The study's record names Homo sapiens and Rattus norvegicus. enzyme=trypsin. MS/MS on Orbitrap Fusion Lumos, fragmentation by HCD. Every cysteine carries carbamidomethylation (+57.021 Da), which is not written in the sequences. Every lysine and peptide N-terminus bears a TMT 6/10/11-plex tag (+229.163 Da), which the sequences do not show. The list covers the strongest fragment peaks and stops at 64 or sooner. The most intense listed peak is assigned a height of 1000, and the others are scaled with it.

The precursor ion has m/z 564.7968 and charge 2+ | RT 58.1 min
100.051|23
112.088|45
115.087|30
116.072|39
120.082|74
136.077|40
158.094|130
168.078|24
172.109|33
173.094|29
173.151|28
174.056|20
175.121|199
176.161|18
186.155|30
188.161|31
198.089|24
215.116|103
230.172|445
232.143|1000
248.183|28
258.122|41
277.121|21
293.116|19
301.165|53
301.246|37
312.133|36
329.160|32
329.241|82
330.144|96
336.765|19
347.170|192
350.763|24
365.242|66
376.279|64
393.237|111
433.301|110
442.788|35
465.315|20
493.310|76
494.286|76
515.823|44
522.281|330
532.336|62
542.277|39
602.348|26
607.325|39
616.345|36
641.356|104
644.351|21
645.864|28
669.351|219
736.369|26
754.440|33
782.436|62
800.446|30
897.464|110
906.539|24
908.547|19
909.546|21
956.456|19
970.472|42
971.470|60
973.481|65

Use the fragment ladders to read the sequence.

The precursor ion at m/z 564.7968 carries charge 2+, so its neutral mass is 1127.579 Da.

Start at 19.018 (water plus a proton) and follow the y series from the C-terminus:
y1 175.121: +156.103 = R
y2 232.143: +57.022 = G
y3 347.170: +115.027 = perhaps D
y5 607.325: +260.155 = possibly F + L/I
y6 736.369: +129.044 = E
The gap from the last y ion to the whole peptide (MH+) is 392.22, which corresponds to Y with the terminal +229.16

b ladder from the N-terminus, baseline proton = 1.007:
b1 393.237: +392.230 = Y with the terminal +229.16
b2 522.281: +129.044 = E
b3 669.351: +147.070 = F
b4 782.436: +113.085 = L/I
b5 897.464: +115.028 = perhaps D
MH+ less water exceeds the last b ion by 213.11, corresponding to possibly G + R, or N + V

Result: YEFL[115.028]GR, incomplete where a mass is shown. L stands for leucine or isoleucine, which have the same mass.

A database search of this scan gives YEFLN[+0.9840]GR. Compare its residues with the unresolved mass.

115.028 Da is N[+0.9840], whose residues add up to 115.027.
Whole peptide: calculated 1127.581 Da, measured 1127.579.

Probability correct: 99%
Peak identities: 175.121 -> y1, 232.143 -> y2, 347.170 -> y3, 607.325 -> y5, 736.369 -> y6, 393.237 -> b1, 522.281 -> b2, 669.351 -> b3, 782.436 -> b4, 897.464 -> b5, 158.094 -> y1-NH3, 215.116 -> y2-NH3, 329.160 -> y3-H2O, 330.144 -> y3-NH3, 365.242 -> a1, 494.286 -> a2, 641.356 -> a3, 754.440 -> a4, 277.121 -> internal-EF, 112.088 -> imm R-NH3, 120.082 -> imm F, 136.077 -> imm Y, 230.172 -> intact tag